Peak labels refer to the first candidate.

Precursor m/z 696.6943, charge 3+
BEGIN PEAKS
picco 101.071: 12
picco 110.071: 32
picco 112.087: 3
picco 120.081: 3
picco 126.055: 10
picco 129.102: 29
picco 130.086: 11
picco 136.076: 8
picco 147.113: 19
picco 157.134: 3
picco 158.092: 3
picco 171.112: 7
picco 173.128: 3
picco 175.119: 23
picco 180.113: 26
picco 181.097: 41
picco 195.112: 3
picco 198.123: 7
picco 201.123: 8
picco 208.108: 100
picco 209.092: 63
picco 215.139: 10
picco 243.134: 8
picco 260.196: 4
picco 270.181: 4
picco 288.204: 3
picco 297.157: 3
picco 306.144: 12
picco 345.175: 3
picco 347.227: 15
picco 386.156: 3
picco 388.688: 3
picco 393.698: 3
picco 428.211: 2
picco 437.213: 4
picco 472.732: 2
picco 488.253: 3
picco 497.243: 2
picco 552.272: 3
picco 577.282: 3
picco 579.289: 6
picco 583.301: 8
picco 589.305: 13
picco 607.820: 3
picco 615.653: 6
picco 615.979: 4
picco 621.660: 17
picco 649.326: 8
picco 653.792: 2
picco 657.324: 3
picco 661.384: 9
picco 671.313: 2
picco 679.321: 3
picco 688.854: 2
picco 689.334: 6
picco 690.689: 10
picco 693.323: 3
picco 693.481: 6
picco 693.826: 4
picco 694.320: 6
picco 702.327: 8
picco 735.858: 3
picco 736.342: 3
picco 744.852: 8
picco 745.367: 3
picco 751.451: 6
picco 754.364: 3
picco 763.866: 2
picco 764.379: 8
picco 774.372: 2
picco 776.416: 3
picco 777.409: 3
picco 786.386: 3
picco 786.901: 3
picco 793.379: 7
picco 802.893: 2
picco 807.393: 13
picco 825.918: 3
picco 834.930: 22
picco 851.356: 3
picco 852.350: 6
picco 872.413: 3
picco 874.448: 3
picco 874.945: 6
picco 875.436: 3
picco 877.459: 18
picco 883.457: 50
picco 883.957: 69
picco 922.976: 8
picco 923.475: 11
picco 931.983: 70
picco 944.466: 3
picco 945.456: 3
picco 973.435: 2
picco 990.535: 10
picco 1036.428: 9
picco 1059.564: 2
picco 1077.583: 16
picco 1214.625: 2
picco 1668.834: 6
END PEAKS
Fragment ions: y1 (147.113); y2 (260.196); y3 (347.227); y6 (661.384); y7 (776.416); y8 (877.459); y9 (990.535); y10 (1077.583); y11 (1214.625); y11 2+ (607.820); y15 (1668.834); y15 2+ (834.930); y16 2+ (883.457); y16 3+ (589.305); y17 2+ (931.983); y17 3+ (621.660); b8 (874.448); y1-H2O (129.102); y1-NH3 (130.086); y10-H2O (1059.564); y14-H2O 2+ (777.409); y15-H2O 2+ (825.918); y16-NH3 2+ (874.945); y17-H2O 2+ (922.976); y17-NH3 2+ (923.475); b2-H2O (208.108); b2-NH3 (209.092); b3-NH3 (306.144); b9-H2O 2+ (497.243); a1 (101.071); a2 (198.123); prec-H2O 3+ (690.689); int. SI-CO (173.128); int. PP (195.112); int. SI (201.123); int. IT (215.139); int. PPTQQ (552.272); int. PPPTQQ (649.326); int. PPTQQH (689.334); immonium H (110.071); y16 2+ 13C (883.957)
Peptide matches:
* QPPPPTQQHSITDNSLSLK, 0.99
Formula: C90H146N26O31
Precursor mass error: -1.8 ppm
Explained intensity: 68%
Cleavages seen: 12 of 18

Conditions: Source species: Homo sapiens. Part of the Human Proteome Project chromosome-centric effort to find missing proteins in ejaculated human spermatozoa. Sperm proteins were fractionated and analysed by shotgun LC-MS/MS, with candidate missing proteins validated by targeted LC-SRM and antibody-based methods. Recorded for this sample: material: ejaculated spermatozoa. Fragmentation was done with HCD.